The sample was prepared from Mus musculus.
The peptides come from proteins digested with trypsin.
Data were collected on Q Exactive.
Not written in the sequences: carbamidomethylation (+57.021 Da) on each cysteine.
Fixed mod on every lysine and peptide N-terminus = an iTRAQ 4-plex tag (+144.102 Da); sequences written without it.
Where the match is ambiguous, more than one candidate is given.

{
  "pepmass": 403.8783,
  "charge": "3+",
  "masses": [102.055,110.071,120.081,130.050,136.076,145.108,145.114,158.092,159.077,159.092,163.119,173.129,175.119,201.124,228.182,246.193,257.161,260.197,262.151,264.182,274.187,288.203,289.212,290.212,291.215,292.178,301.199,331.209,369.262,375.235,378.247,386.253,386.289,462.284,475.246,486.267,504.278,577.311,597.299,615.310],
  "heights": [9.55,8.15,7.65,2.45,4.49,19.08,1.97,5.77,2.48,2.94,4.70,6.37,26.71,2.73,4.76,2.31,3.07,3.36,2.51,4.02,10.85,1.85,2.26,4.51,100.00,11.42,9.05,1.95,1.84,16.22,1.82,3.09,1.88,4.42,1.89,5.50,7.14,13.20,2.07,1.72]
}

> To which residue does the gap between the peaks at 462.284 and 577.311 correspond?
The residue mass of aspartate (D) is 115.027, which matches the gap of 115.027.

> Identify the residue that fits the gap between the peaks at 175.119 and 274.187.
The residue mass of valine (V) is 99.068, which matches the gap of 99.068.

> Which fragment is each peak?
y1	175.119
intact tag	145.108
y3	375.235
b4	577.311
b1	292.178
y2	274.187
imm. E	102.055
imm. F	120.081
y4	504.278
y1-NH3	158.092
y4-H2O	486.267
b3	462.284
a1	264.182
y2-NH3	257.161
y5-H2O	615.310

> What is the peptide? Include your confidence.
1. FLGDEETVR - 99%

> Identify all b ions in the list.
b1, b3 and b4.

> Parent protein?
Phosphoglycerate mutase 2 (Pgam2, O70250), residues 232 to 240; it is shared, with other genes numbering 1.

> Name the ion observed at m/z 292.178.
The ion at m/z 292.178 is b1, corresponding to the first residue (F), charge 1+.